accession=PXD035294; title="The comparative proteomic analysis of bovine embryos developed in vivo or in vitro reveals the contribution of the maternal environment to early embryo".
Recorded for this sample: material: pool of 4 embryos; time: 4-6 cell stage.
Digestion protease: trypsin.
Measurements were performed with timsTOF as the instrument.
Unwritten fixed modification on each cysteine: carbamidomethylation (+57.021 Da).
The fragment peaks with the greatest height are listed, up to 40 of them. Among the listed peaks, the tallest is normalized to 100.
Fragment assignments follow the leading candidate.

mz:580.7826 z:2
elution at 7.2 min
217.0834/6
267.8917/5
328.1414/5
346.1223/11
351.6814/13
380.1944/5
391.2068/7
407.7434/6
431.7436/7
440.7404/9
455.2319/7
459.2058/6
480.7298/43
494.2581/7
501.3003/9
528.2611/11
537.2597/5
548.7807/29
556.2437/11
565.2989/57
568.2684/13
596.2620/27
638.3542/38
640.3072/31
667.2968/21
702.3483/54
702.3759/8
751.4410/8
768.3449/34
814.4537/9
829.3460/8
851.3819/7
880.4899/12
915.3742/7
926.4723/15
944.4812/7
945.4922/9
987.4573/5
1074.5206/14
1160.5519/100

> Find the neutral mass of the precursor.
1159.551 Da = 2 × (m/z − 1.00728).

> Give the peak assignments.
ion	m/z
y4	494.2581
y5 +A	565.2989
y6 +H	702.3483
y6^2	351.6814
y8 +EL	944.4812
y9^2 +E	537.2597
b2 +SE	217.0834
b3 +E	346.1223
b4 +L	459.2058
b5 +H	596.2620
b6 +A	667.2968
b7 +T	768.3449
b8 +M(ox)	915.3742
y5-64	501.3003
y6-64	638.3542
y7-64	751.4410
y8-18	926.4723
y9-18^2	528.2611
b8-64	851.3819
a5	568.2684
precursor-64^2	548.7807
precursor	1160.5519

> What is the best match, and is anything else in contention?
SEELHATM(ox)VK
ID confidence: almost certain, 99%

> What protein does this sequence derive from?
Uterine milk protein (P46201), residues 253 to 262; the same sequence is also encoded elsewhere (other genes: 2).